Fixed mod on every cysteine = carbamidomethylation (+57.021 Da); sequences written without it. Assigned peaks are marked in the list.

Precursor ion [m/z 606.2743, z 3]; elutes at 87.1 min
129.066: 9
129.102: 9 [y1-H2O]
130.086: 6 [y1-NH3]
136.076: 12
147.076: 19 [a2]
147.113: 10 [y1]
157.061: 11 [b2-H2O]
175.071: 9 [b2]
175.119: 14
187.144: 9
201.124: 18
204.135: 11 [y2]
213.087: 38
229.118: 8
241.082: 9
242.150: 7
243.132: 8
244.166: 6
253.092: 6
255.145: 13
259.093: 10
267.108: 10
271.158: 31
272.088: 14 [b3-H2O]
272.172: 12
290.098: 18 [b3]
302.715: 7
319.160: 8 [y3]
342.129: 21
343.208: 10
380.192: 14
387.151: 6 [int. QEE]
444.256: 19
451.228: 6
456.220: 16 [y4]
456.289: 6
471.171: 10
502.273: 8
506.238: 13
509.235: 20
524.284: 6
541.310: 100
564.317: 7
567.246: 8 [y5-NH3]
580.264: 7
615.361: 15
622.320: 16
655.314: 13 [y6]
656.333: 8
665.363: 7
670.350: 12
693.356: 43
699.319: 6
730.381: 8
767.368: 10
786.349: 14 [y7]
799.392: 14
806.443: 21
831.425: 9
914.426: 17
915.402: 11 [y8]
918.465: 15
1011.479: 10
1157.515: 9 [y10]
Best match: SSDLQEELEMAQHDGK [confident, 99%]
Modifications: none
Molecular formula: C73H117N21O31S
Share of listed intensity explained: 22%
Backbone bonds with an ion: 10 of 15
From protein: Calx-beta domain-containing protein (ncx-3, G5ECW0)
Residues: 219-234
Organism: Caenorhabditis elegans
Stretches of unproven order: L4-E6, E7-L8, A11-Q12
Likely also present: LEHEIALPDEEPTAPR (3+, m/z 606.31): y1 175.119, b2 243.132, y2 272.172, y3 343.208, b3 380.192, y4 444.256, b4 509.235, y5 541.310, b5 622.320, y6 670.350, b6 693.356, y7 799.392, b7 806.443, y8 914.426, y9 1011.479

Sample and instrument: Species listed for the study: Caenorhabditis elegans and Homo sapiens. Proteolytic enzyme: trypsin. Instrument and fragmentation method: Q Exactive HF, HCD.